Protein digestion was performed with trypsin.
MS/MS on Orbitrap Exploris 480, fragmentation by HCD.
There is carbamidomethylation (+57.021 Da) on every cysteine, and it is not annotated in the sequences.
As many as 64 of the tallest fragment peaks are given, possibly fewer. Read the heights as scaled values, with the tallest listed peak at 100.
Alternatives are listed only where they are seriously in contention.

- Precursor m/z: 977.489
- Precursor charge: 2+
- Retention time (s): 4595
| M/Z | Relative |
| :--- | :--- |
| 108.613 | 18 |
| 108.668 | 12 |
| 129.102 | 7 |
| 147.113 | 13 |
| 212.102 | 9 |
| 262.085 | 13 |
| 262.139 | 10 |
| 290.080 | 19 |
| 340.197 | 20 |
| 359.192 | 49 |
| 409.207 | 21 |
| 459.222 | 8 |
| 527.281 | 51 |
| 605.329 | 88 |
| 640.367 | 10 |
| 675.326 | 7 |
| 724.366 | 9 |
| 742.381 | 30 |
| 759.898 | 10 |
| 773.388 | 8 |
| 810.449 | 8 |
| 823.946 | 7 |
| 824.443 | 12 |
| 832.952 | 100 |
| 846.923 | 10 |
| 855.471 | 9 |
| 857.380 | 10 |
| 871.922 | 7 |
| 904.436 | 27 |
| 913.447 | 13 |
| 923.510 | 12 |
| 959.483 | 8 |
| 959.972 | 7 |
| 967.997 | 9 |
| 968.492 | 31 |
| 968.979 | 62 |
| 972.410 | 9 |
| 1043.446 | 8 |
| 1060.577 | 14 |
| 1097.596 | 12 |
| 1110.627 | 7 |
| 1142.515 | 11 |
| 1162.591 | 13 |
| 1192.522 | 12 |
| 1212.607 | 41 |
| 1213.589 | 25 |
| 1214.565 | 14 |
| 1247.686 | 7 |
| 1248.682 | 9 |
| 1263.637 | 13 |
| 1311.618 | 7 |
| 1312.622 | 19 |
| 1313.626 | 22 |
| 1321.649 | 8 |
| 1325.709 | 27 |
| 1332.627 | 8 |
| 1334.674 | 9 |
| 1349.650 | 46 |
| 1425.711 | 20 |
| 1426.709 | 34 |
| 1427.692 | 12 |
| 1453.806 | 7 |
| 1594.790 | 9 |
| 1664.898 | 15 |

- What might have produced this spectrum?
  * CEPNKLDELLHPVFDK, 99%

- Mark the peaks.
  129.102 y1-18, 147.113 y1, 212.102 PN internal, 262.085 a2, 262.139 y2, 290.080 b2, 340.197 PNK internal, 409.207 y3, 459.222 PVFD internal, 605.329 y5, 675.326 b11^2, 742.381 y6, 773.388 b13^2, 823.946 y14-18^2, 824.443 y14-17^2, 832.952 y14^2, 846.923 b14^2, 855.471 y7, 857.380 b7, 904.436 b15^2, 968.492 precursor-18^2, 968.979 precursor-17^2, 1097.596 y9, 1321.649 a11, 1325.709 y11, 1332.627 b11-17, 1349.650 b11, 1453.806 y12, 1664.898 y14

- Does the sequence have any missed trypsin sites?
  The count is 1, after K5.

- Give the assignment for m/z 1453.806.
  The identity of the m/z 1453.806 peak is y12: the last 12 residues (KLDELLHPVFDK), charge 1+.

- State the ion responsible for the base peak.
  m/z 832.952 is assigned as y14^2, that is, the last 14 residues (PNKLDELLHPVFDK), charge 2+.

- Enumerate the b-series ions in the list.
  b2, b7, b11, b13, b14 and b15.